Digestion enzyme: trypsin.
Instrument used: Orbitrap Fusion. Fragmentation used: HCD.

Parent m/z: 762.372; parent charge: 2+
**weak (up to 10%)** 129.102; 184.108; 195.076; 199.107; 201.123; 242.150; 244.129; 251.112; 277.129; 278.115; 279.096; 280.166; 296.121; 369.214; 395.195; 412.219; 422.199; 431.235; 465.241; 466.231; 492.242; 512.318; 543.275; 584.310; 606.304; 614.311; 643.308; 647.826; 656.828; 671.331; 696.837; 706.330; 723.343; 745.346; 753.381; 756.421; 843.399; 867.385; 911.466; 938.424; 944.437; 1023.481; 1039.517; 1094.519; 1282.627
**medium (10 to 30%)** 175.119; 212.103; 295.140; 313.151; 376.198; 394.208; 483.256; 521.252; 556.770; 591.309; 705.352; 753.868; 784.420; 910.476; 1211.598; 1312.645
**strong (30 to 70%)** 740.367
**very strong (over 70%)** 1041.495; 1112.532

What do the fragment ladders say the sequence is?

Precursor (2+) at m/z 762.372: neutral mass 1522.729 Da.

y ions: C-terminus first, starting mass water plus a proton (19.018):
y1 175.119: +156.101 = R
y(n) 492.242: +317.123 = a gap (could be M + W, in either order)
y(n) 591.309: +99.067 = V
y(n) 706.330: +115.021 = D
y(n) 843.399: +137.069 = H
y(n) 944.437: +101.038 = T
y(n) 1041.495: +97.058 = P
y(n) 1112.532: +71.037 = A
y(n) 1211.598: +99.066 = V
y(n) 1312.645: +101.047 = T
What is left from the last y ion to MH+: 211.09 = a gap (could be N + P, in either order)

The b ions, taken from the N-terminus, build up from a proton (1.007):
b2 212.103: +211.096 = a gap (could be N + P, in either order)
b3 313.151: +101.048 = T
b4 412.219: +99.068 = V
b5 483.256: +71.037 = A

That gives <gap 211.096>TVAPTHDV<gap 317.123>R; these steps do not settle the rest.

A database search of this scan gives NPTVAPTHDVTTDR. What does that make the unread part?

211.096: NP, 211.096 by calculation
317.123: TTD, 317.122 by calculation
Whole peptide: calculated 1522.738 Da, measured 1522.729.

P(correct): 99%
Explained peaks: 175.119: y1, 184.108: a2, 195.076: b2-NH3, 199.107: int(PT), 201.123: int(TV), 212.103: b2, 295.140: b3-H2O, 296.121: b3-NH3, 313.151: b3, 369.214: int(PTVA), 394.208: b4-H2O, 395.195: b4-NH3, 412.219: b4, 422.199: y7^2, 465.241: b5-H2O, 466.231: b5-NH3, 483.256: b5, 492.242: y4, 521.252: y9^2, 556.770: y10^2, 591.309: y5, 606.304: y11^2, 647.826: y12-H2O^2, 656.828: y12^2, 696.837: y13-NH3^2, 705.352: y13^2, 706.330: y6, 753.868: precursor-NH3^2, 843.399: y7, 944.437: y8, 1023.481: y9-H2O, 1041.495: y9, 1094.519: y10-H2O, 1112.532: y10, 1211.598: y11, 1312.645: y12